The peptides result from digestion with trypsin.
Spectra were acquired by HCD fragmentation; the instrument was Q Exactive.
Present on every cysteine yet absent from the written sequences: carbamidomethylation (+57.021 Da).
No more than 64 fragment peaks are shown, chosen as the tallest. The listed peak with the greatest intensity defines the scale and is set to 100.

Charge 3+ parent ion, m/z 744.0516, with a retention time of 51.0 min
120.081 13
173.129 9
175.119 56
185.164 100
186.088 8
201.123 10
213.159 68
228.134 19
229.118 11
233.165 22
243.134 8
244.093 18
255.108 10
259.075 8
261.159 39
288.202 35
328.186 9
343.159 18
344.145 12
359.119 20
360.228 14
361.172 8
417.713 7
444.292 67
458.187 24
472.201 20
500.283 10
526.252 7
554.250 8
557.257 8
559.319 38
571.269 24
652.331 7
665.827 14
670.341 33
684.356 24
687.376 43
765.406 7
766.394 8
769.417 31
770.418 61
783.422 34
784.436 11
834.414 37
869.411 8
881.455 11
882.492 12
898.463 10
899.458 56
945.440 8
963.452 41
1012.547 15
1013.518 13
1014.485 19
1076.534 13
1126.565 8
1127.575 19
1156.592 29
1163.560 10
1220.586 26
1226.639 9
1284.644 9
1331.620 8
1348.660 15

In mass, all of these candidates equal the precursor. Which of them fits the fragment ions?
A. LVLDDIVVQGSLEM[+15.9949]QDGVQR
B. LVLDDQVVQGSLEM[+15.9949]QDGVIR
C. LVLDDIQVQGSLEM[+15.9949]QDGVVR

(B)
Matched b and y ions per candidate: 2 for A, 16 for B and 2 for C.

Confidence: almost certain
Assignments:
- 175.119: y(1)
- 288.202: y(2)
- 444.292: y(4)
- 559.319: y(5)
- 687.376: y(6)
- 834.414: y(7)
- 417.713: y(7) 2+
- 963.452: y(8)
- 1076.534: y(9)
- 1163.560: y(10)
- 1220.586: y(11)
- 1348.660: y(12)
- 213.159: b(2)
- 684.356: b(6)
- 783.422: b(7)
- 882.492: b(8)
- 770.418: y(7)-CH4SO
- 899.458: y(8)-CH4SO
- 945.440: y(8)-H2O
- 1012.547: y(9)-CH4SO
- 1156.592: y(11)-CH4SO
- 1284.644: y(12)-CH4SO
- 1331.620: y(12)-NH3
- 665.827: y(12)-H2O 2+
- 765.406: b(7)-H2O
- 766.394: b(7)-NH3
- 185.164: a(2)
- 173.129: internal SL-CO
- 186.088: internal QG
- 201.123: internal SL
- 228.134: internal QV
- 229.118: internal LD
- 243.134: internal LE
- 244.093: internal DQ
- 328.186: internal VLD
- 343.159: internal DQV
- 344.145: internal LDD
- 359.119: internal DDQ
- 458.187: internal DDQV
- 472.201: internal LDDQ